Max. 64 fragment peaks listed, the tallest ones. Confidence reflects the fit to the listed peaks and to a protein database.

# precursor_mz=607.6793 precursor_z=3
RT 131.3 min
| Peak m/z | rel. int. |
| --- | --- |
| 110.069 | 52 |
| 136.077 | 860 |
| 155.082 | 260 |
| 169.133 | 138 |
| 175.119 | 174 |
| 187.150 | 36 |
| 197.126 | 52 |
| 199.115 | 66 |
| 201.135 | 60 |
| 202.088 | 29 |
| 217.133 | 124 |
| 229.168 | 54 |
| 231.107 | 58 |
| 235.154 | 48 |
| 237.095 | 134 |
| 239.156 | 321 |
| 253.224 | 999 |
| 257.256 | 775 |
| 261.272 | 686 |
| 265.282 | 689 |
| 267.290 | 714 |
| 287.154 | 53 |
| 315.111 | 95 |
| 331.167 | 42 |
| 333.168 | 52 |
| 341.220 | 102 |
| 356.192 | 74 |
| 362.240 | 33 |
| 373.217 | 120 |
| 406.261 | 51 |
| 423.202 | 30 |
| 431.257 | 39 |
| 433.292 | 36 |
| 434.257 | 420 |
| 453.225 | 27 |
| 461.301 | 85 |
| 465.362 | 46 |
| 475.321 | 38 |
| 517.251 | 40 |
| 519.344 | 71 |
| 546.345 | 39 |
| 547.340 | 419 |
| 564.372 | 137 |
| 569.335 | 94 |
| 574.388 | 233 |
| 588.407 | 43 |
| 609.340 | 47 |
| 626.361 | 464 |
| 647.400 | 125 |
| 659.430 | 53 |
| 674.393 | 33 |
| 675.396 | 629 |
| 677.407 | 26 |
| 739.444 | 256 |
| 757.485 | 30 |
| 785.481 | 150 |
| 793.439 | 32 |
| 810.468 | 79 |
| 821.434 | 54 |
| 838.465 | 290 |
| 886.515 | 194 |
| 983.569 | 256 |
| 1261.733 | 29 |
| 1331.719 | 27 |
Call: [TMTpro]-EIQYPFLGPVPTR (0.99)
Modified residues: a TMTpro tag on the N-terminus
Chemical formula: C80[13C]7H134N18[15N]2O22
Calculated monoisotopic mass: 1820.0157 Da
Mass error: +0.2 ppm
Matched intensity: 45%
Bonds covered: 10 of 12
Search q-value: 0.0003
Protein's organism: Cricetulus griseus
Order not fixed by the main ion series: P9-V10, P11-T12
Fragment assignments: y1 = 175.119; y3 = 373.217; y5 = 569.335; y6 = 626.361; y7 = 739.444; y8 = 886.515; y9 = 983.569; b1 = 434.257; b2 = 547.340; b3 = 675.396; b4 = 838.465; y3-NH3 = 356.192; y6-NH3 = 609.340; b4-NH3 = 821.434; b9-H2O = 1331.719; a1 = 406.261; a2 = 519.344; a3 = 647.400; a4 = 810.468; internal GP = 155.082; internal PV-CO = 169.133; internal PV = 197.126; immonium Y = 136.077

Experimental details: This one is from Cricetulus griseus. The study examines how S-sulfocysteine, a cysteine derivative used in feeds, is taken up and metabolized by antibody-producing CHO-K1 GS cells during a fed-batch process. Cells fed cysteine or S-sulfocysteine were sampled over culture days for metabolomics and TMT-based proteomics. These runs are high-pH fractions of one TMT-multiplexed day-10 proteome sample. The sample: run type: fraction series; strain: CHO-K1 GS; material: cells; extract: tryptic peptides, high pH reversed-phase fraction; fraction: fraction 3. Peptides were generated by digestion with trypsin. The mass spectrometer used for acquisition was timsTOF Pro.